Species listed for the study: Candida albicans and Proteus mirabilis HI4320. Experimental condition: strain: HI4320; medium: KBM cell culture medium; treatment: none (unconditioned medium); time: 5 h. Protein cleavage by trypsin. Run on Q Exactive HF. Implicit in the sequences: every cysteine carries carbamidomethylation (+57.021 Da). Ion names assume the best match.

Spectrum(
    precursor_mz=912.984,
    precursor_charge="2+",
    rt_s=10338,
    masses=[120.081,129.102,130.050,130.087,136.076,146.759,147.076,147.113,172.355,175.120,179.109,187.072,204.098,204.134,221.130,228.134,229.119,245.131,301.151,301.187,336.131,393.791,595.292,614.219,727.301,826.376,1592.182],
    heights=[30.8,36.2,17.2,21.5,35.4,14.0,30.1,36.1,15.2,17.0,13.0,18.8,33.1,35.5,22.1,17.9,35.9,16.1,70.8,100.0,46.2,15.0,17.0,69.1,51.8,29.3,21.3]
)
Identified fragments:
147.113  y1 +K
204.134  y2 +G
301.187  y3 +P
336.131  b3 +(pyro)-QSH
614.219  b5 +YD
727.301  b6 +L
826.376  b7 +V
129.102  y1-18
130.087  y1-17
229.119  int(DL)
245.131  int(LM)
136.076  imm Y
Possible identities:
  (pyro)-QSHYDLVLLDLMLPGK	90%
Elemental formula: C84H133N19O24S | Theoretical neutral mass: 1823.9492 Da | Matched intensity: 59% | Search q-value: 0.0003 | Species: Proteus mirabilis | Order taken from the database: Q1-H3, Y4-D5, L8-L13